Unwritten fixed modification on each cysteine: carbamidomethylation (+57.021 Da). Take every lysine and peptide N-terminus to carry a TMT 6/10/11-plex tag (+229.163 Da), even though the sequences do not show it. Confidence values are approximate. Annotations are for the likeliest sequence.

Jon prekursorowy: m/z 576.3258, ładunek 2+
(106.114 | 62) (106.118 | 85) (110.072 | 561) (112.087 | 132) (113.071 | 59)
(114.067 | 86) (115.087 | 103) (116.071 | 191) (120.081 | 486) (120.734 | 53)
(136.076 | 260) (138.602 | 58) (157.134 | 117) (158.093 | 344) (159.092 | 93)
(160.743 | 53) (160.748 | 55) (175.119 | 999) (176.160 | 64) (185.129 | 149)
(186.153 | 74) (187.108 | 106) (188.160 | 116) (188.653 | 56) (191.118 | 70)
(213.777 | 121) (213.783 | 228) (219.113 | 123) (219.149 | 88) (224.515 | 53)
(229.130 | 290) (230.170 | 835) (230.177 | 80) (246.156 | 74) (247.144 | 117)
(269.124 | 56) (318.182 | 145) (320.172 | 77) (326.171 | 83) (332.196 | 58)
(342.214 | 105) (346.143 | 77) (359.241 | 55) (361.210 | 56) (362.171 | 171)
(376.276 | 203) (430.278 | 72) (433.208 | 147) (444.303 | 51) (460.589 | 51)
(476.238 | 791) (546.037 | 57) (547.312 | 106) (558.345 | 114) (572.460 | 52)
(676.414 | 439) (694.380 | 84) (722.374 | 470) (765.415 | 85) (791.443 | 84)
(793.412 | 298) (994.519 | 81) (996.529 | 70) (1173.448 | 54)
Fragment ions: 175.119 (y(1) +R), 246.156 (y(2) +A), 359.241 (y(3) +L), 430.278 (y(4) +A), 676.414 (y(6) +VF), 791.443 (y(7) +D), 361.210 (b(1) +M), 476.238 (b(2) +D), 722.374 (b(4) +VF), 793.412 (b(5) +A), 158.093 (y(1)-NH3), 229.130 (y(2)-NH3), 342.214 (y(3)-NH3), 547.312 (a(3)), 694.380 (a(4)), 765.415 (a(5)), 157.134 (internal-AL-CO), 185.129 (internal-AL), 191.118 (internal-FA-CO), 219.113 (internal-FA), 219.149 (internal-VF-CO), 247.144 (internal-VF), 318.182 (internal-VFA), 332.196 (internal-FAL), 362.171 (internal-DVF), 433.208 (internal-DVFA), 112.087 (imm. R-NH3), 120.081 (imm. F), 230.170 (tag ion)
ID: MDVFALAR
Confidence: 99%
Not ruled out: none
Modifications: only the fixed ones | Chemical formula: C49[13C]4H87N12[15N]O13S | Bond coverage: 6 of 7 | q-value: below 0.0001 | Neutral mass: 1150.637 Da | Stretches of unproven order: V3-F4

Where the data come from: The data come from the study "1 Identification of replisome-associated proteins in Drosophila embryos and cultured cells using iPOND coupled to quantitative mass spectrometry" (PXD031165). Species sampled: Drosophila melanogaster. The sample: material: whole embryos; time: 3-5 h after egg laying (post-MZT); extract: iPOND streptavidin pull-down of EdU-labelled nascent chromatin; multiplexed conditions: EdU pulse and thymidine chase replicates. Enzyme used for proteolysis: trypsin. The technique used to fragment the peptides was HCD.